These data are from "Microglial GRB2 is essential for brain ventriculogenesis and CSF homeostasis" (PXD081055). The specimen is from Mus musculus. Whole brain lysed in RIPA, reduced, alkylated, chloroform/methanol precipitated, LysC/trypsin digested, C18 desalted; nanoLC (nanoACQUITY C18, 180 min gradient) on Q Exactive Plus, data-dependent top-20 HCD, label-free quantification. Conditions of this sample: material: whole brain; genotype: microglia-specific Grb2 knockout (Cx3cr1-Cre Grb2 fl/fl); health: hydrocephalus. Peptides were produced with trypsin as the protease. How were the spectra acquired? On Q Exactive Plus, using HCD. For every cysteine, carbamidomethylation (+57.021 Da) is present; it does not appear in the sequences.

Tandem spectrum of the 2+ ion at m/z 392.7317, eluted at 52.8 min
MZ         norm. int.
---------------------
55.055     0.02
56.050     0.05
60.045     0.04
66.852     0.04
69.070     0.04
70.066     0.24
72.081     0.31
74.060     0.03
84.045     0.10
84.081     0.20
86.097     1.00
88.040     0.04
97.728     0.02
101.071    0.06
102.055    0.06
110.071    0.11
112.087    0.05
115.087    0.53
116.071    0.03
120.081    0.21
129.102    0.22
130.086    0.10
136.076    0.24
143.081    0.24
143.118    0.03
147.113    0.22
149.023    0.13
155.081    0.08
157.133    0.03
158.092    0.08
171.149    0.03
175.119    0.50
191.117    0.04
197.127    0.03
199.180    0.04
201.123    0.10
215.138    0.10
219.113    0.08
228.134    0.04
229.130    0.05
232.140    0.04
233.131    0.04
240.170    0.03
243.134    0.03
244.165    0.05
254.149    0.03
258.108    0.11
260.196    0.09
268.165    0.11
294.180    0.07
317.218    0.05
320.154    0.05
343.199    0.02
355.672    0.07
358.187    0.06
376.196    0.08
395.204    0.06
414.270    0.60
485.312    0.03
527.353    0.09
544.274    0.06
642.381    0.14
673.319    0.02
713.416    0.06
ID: AADIPGLK (prob. 99%)
Modified residues: none; Precursor error: -0.3 ppm; Explained intensity: 55%; Backbone bonds with an ion: 7 of 7; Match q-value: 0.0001; Species: Mus musculus; Residues whose order the peaks leave open: none
Interpreted peaks:
P immonium: 70.07
K-NH3 immonium: 84.08
L/I immonium: 86.10
D immonium: 88.04
a2: 115.09
y1-H2O: 129.10
y1-NH3: 130.09
b2: 143.08
y1: 147.11
internal-PG: 155.08
b3: 258.11
y2: 260.20
internal-IPG: 268.17
y3: 317.22
y4: 414.27
y5: 527.35
y6: 642.38
y7: 713.42